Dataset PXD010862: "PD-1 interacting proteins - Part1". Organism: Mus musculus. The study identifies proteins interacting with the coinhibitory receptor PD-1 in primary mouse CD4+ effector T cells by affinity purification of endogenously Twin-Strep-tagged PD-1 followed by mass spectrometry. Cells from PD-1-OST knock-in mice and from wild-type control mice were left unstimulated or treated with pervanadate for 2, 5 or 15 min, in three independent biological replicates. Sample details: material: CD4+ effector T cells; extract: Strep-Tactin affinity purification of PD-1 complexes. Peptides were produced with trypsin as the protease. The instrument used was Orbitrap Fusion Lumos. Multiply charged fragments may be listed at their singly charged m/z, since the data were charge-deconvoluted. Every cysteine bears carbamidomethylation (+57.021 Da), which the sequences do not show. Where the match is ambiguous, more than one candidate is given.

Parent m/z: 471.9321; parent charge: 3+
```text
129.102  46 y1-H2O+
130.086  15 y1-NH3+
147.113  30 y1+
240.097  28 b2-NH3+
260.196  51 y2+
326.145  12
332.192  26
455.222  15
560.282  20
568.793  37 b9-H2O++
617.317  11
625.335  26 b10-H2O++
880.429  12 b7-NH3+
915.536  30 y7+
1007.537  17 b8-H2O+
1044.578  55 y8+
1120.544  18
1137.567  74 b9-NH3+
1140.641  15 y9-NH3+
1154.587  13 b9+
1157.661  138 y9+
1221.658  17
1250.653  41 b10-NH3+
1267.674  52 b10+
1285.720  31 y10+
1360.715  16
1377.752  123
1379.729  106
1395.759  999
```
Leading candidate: QQLERQNKELK, confident, 99%
Modifications: none
Monoisotopic mass: 1412.7736 Da
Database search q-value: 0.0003
Measured neutral mass: 1412.774 Da